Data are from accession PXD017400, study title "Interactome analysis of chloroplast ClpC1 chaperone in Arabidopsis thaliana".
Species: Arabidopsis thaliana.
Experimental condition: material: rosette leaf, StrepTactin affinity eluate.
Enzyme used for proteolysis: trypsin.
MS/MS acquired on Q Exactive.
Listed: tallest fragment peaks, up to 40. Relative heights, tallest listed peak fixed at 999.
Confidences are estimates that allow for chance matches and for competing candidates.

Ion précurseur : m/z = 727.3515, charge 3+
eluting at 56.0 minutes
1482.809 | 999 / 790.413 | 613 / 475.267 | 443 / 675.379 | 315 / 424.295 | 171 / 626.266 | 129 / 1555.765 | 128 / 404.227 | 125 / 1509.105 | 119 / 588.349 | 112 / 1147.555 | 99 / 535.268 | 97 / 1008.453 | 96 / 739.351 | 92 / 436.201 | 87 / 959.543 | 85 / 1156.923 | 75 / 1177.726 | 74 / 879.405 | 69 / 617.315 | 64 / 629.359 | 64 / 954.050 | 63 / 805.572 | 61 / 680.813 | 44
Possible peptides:
1) (pyro)-QSAPC(cam)VLFFDELDSIATQR, probability 90%
Modified residues: cyclisation to pyroglutamate on the N-terminus and carbamidomethylation on C5
Precursor mass error: +3.3 ppm
Intensity explained: 47%
Ions assigned:
1482.809 | 999 <n/a> / 790.413 | 613 <y7> / 475.267 | 443 <y4> / 675.379 | 315 <y6> / 424.295 | 171 <n/a> / 626.266 | 129 <b6> / 1555.765 | 128 <n/a> / 404.227 | 125 <y3> / 1509.105 | 119 <n/a> / 588.349 | 112 <y5> / 1147.555 | 99 <y10> / 535.268 | 97 <n/a> / 1008.453 | 96 <n/a> / 739.351 | 92 <b7> / 436.201 | 87 <n/a> / 959.543 | 85 <n/a> / 1156.923 | 75 <n/a> / 1177.726 | 74 <n/a> / 879.405 | 69 <n/a> / 617.315 | 64 <internal PC(cam)VLF> / 629.359 | 64 <n/a> / 954.050 | 63 <n/a> / 805.572 | 61 <n/a> / 680.813 | 44 <n/a>